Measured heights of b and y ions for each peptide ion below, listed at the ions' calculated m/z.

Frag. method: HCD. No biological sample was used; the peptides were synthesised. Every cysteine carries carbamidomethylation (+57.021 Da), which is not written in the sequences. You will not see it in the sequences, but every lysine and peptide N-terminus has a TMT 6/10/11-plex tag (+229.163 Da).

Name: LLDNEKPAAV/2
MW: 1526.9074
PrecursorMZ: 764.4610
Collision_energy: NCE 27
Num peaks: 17
189.123 1 y2
343.254 36 b1
357.213 17 y4
456.338 21 b2
571.365 71 b3
586.358 85 b6++
634.884 8 b7++
670.403 48 b8++
685.408 7 b4
705.922 100 b9++
714.471 22 y5
814.451 19 b5
843.514 5 y6
957.557 44 y7
1072.584 12 y8
1171.709 8 b6
1185.668 19 y9

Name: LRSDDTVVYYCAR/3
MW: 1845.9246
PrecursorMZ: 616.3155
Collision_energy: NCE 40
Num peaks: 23
175.119 100 y1
246.156 6 y2
250.181 6 b2++
343.254 51 b1
351.211 46 b4++
406.187 9 y3
408.724 74 b5++
459.248 20 b6++
508.782 21 b7++
558.317 25 b8++
569.250 23 y4
639.848 10 b9++
701.414 3 b4
732.313 44 y5
816.441 16 b5
831.382 30 y6
917.489 10 b6
930.450 9 y7
1016.557 10 b7
1031.498 22 y8
1115.626 8 b8
1146.525 8 y9
1278.689 3 b9

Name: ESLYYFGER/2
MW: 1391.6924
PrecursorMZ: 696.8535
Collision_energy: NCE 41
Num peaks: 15
175.119 100 y1
304.162 3 y2
359.213 46 b1
361.183 14 y3
446.245 60 b2
508.251 12 y4
559.329 93 b3
671.315 15 y5
722.392 93 b4
834.378 15 y6
885.456 32 b5
947.462 9 y7
1032.524 4 b6
1034.494 26 y8
1218.588 7 b8

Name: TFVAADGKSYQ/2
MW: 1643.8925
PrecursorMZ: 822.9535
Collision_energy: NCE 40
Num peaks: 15
147.076 13 y1
331.218 97 b1
478.286 100 b2
577.355 66 b3
648.392 54 b4
668.387 6 b9++
719.429 14 b5
754.430 14 y4
811.451 49 y5
834.456 49 b6
891.477 10 b7
926.478 14 y6
997.515 12 y7
1068.552 21 y8
1314.689 5 y10

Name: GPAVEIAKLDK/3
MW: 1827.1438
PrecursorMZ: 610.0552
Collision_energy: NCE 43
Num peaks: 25
287.192 45 b1
376.276 100 y1
384.244 5 b2
455.282 35 b3
481.326 8 y4++
491.303 23 y2
516.845 12 y5++
554.350 29 b4
573.387 15 y6++
612.889 18 b8++
637.908 8 y7++
669.431 5 b9++
683.393 45 b5
687.442 6 y8++
722.961 3 y9++
726.945 18 b10++
771.487 12 y10++
796.477 16 b6
867.514 12 b7
961.645 5 y4
1032.682 8 y5
1145.766 3 y6
1274.808 4 y7
1373.877 1 y8
1444.914 2 y9

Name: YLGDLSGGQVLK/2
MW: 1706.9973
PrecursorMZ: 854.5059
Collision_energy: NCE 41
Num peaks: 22
376.276 79 y1
393.234 100 b1
489.360 44 y2
506.318 30 b2
563.339 13 b3
588.428 17 y3
678.366 96 b4
716.487 4 y4
773.508 6 y5
791.450 16 b5
830.530 11 y6
878.482 10 b6
917.562 11 y7
935.504 6 b7
992.525 11 b8
1030.646 9 y8
1120.584 19 b9
1145.673 2 y9
1202.694 6 y10
1219.652 6 b10
1315.778 4 y11
1332.736 2 b11

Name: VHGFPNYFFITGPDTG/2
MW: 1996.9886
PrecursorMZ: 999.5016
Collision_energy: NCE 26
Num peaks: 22
329.239 6 b1
389.167 66 y4
446.188 75 y5
466.298 9 b2
547.236 78 y6
596.311 66 b8++
660.320 22 y7
669.845 100 b9++
726.387 31 b10++
776.911 22 b11++
805.422 12 b12++
807.388 9 y8
881.483 6 b6
911.462 16 b14++
961.986 16 b15++
1044.546 12 b7
1191.615 28 b8
1328.616 3 y12
1338.683 34 b9
1451.767 59 b10
1552.815 25 b11
1609.836 19 b12

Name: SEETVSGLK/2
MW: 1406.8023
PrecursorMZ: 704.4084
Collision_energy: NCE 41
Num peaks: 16
317.202 33 b1
376.276 100 y1
446.245 57 b2
489.360 22 y2
546.381 44 y3
575.287 80 b3
633.413 84 y4
676.335 89 b4
732.482 29 y5
775.404 48 b5
833.529 28 y6
862.436 45 b6
919.457 39 b7
962.572 18 y7
1032.541 32 b8
1091.615 18 y8

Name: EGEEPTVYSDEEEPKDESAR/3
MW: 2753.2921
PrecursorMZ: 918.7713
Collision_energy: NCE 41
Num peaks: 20
175.119 38 y1
333.188 28 y3
359.213 26 b1
416.234 8 b2
462.231 70 y4
516.288 54 y7++
545.277 62 b3
580.809 11 y8++
645.330 10 y9++
674.319 100 b4
709.852 38 y10++
872.420 40 b6
941.947 6 y14++
971.488 30 b7
1031.568 33 y7
1040.997 20 y16++
1134.552 9 b8
1198.551 8 y19++
1289.653 6 y9
1336.611 5 b10

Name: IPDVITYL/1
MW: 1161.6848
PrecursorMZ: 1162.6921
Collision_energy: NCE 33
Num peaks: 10
295.165 4 y2
343.254 100 b1
396.213 1 y3
440.307 3 b2
555.334 74 b3
654.402 43 b4
767.486 36 b5
820.445 9 y7
868.534 21 b6
1031.597 8 b7

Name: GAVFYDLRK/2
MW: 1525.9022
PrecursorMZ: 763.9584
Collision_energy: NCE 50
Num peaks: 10
287.192 61 b1
358.229 100 b2
376.276 47 y1
457.297 60 b3
532.377 4 y2
604.366 23 b4
645.461 29 y3
767.429 2 b5
882.456 21 b6
995.540 2 b7